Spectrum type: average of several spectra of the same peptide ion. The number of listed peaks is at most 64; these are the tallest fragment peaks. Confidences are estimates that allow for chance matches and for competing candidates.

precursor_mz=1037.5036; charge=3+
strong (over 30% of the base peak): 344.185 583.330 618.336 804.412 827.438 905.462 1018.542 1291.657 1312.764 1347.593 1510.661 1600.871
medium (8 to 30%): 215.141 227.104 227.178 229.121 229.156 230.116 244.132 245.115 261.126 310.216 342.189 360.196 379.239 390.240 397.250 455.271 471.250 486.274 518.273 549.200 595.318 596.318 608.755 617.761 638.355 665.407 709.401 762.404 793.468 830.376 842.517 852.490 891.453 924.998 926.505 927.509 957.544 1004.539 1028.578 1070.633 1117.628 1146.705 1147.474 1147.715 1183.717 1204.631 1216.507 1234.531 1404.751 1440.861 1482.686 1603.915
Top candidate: TLRDDGGDMADSLYPVLSWLTWPMSVGK (confidence 99%)
Modified residues: none
Chemical formula: C139H212N34O43S2
Matched intensity: 50%
Bonds covered: 16 of 27
Marked peaks:
618.336 y6
583.330 PVLSW internal
1510.661 b14
905.462 y8
1600.871 y14
804.412 y7
1347.593 b13
1018.542 y9
1291.657 y11
1204.631 y10
310.216 PVL internal
830.376 b8
1234.531 b12
1404.751 y12
1216.507 b12-H2O
215.141 b2
608.755 b12-H2O^2
1482.686 b27^2
390.240 y4
360.196 YPV internal
244.132 SVG internal
1147.474 b11
486.274 b4
617.761 b12^2
397.250 PVLS internal

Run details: The origin of the sample is Escherichia coli. The technique used to fragment the peptides was HCD.